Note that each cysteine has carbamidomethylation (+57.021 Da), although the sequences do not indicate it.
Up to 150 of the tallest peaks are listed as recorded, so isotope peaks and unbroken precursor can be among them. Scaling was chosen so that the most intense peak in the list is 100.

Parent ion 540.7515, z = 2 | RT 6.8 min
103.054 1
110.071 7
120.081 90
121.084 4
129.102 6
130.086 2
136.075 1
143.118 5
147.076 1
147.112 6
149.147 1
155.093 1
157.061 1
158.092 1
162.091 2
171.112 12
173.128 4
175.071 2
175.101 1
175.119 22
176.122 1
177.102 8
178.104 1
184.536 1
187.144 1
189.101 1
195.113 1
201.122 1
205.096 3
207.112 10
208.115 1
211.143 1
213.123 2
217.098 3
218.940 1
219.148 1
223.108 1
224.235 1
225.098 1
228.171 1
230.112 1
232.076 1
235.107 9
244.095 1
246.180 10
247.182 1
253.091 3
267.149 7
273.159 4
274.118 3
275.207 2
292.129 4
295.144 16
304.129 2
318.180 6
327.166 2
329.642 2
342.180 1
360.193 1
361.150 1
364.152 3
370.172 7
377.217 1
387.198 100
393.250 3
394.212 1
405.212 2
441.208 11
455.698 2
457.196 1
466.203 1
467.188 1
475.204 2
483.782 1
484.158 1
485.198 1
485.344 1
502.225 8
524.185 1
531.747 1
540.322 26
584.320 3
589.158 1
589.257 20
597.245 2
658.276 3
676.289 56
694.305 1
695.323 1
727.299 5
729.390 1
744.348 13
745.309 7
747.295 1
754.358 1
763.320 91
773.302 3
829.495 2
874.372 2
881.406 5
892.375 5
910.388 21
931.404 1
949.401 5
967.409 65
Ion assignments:
immonium F	120.081
immonium F iso1	121.084
a2	143.118
int. SS-CO	147.076
int. SS-H2O	157.061
y1-NH3	158.092
b2	171.112
int. SS	175.071
y1	175.119
y1 iso1	176.122
int. GF-CO	177.102
int. GF-CO iso1	178.104
int. GF	205.096
int. FS-CO	207.112
int. FS-CO iso1	208.115
int. FS-H2O	217.098
int. FS	235.107
int. GFS-H2O	274.118
int. GFS	292.129
b3	318.180
y6-H2O++	329.642
y3-NH3	370.172
a4	377.217
y3	387.198
b4	405.212
y8++	455.698
y9-H2O++	475.204
y4-NH3	485.198
y4	502.225
p-H2O++	531.747
y5	589.257
y6-H2O	658.276
y6	676.289
b7	694.305
y7-H2O	745.309
y7	763.320
y8-H2O	892.375
y8	910.388
y9-H2O	949.401
y9	967.409
Candidate peptides:
1. LGFSSSDPDR	99%
Mods: none
Molecular formula: C45H69N13O18
Error: +0.1 ppm
Backbone bonds with an ion: 8 of 9
Precursor neutral mass: 1079.488 Da
Order taken from the database: P8-D9

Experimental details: Protease used: trypsin. MS instrument: Orbitrap Fusion Lumos.